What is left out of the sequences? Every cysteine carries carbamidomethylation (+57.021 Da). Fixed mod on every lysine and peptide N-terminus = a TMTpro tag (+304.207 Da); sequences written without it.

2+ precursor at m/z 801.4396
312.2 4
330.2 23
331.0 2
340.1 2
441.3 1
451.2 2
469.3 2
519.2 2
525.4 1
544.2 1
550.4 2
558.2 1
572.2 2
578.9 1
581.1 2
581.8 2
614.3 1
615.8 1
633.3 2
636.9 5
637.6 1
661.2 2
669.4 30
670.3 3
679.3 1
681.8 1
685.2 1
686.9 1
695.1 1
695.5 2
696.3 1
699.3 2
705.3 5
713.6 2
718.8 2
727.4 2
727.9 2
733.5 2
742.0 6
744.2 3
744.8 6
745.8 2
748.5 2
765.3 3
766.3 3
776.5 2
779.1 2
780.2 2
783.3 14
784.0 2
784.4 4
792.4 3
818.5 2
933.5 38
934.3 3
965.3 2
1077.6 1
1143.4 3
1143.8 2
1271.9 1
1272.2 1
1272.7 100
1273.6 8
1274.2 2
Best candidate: DVWVEPLEPLT
Certainty: 99%
Also possible: none close
PTMs: only the fixed ones | Elemental formula: C69[13C]7H117N13[15N]2O22 | Calculated monoisotopic mass: 1600.8673 Da | Error: -1.7 ppm | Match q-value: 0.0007 | Observed mass: 1600.865 Da
Ions assigned: 312.2 y3-H2O, 330.2 y3, 519.2 b2, 572.2 y5, 669.4 y6, 670.3 y6 isotope, 705.3 b3, 776.5 a4, 792.4 prec-H2O++, 933.5 b5, 934.3 b5 isotope, 1143.4 b7, 1272.7 b8, 1273.6 b8 isotope

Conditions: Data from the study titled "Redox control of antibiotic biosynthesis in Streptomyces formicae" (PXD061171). In terms of species, the sample is from Streptomyces formicae. Sample conditions: material: whole-cell biomass; medium: SFM agar; time: 5 days growth. The protein sample was treated with trypsin for digestion. Recorded with CID fragmentation (instrument: Orbitrap Eclipse). Fragment masses are of low resolution, good to about 0.5 m/z.